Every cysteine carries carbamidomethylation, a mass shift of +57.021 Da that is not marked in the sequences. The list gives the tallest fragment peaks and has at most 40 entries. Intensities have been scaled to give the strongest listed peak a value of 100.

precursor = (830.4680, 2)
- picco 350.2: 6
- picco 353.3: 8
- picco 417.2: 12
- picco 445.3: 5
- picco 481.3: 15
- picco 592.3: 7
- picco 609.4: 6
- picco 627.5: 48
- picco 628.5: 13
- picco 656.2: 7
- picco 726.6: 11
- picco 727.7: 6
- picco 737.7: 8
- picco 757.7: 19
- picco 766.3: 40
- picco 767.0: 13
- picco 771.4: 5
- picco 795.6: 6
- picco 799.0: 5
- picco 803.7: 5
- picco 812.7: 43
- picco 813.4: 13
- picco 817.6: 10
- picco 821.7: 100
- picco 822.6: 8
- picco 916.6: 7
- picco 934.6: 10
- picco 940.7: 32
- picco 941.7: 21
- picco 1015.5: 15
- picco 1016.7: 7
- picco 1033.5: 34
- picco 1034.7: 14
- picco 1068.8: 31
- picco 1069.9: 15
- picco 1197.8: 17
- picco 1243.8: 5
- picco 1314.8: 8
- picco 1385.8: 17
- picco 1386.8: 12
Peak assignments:
417.2	y4
627.5	y6
726.6	y7
940.7	y9
1068.8	y10
1197.8	y11
656.2	y12^2+
737.7	y13^2+
766.3	y14^2+
350.2	b3
592.3	b5
934.6	b8
1033.5	b9
1243.8	b11
1314.8	b12
1385.8	b13
609.4	y6-H2O
445.3	b4-H2O
817.6	b7-H2O
916.6	b8-H2O
1015.5	b9-H2O
821.7	p-H2O^2+
628.5	y6 13C
727.7	y7 13C
941.7	y9 13C
1034.7	b9 13C
1069.9	y10 13C
1386.8	b13 13C
Peptide call: EGYLEKDVVPIAAKK
Reliability: near certain
Could also be: none found
PTMs: none; Theoretical neutral mass: 1658.9243 Da; Precursor error: -1.7 ppm; Protein match: DUF2188 domain-containing protein (NWMN_2406, A0A0H3KIU5); Location: 57-71; Species: Staphylococcus aureus; Precursor neutral mass: 1658.921 Da; Order not fixed by the main ion series: D7-V8, P10-I11

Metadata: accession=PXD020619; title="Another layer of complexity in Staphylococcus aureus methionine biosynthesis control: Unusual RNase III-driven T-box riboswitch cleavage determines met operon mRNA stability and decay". Sample organism: Staphylococcus aureus subsp. aureus str. Newman. Digestion protease: trypsin. The method of fragmentation was CID. Fragment masses are of low resolution, good to about 0.5 m/z.